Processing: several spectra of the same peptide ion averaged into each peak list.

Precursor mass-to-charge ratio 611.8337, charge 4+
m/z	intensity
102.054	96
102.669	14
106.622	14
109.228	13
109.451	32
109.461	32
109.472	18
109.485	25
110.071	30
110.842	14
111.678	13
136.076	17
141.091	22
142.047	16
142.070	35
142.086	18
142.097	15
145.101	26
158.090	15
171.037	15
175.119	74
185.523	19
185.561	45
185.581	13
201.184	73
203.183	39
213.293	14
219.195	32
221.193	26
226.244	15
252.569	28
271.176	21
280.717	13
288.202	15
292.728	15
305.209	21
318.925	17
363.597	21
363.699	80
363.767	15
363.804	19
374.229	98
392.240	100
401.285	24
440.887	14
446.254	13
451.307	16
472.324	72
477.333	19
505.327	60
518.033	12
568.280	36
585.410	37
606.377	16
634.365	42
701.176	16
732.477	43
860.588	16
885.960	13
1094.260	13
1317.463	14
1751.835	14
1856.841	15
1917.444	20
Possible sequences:
  (itraq8)-SLEEGDDDDK(itraq8)FLALLR (0.99)
PTMs: an iTRAQ 8-plex tag on the N-terminus and an iTRAQ 8-plex tag on K10
Formula: C93[13C]14H174N26[15N]2O36
Calculated mass: 2443.3056 Da
Matched intensity: 36%
Bonds covered: 9 of 15
From protein: Annexin D1 (ANN1, Q9SYT0)
Location: 219-234
Protein's organism: Arabidopsis thaliana
Order not shown by the fragments: E4-K10
Labelled peaks:
102.054,imm(E)
158.090,y1-17
175.119,y1
271.176,y2-17
288.202,y2
305.209,whole tag
392.240,b1
401.285,y3
472.324,y4
477.333,a2
505.327,b2
585.410,y5
606.377,a3
634.365,b3
732.477,y6

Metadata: Sample organism: Arabidopsis thaliana. The fragments were produced by HCD.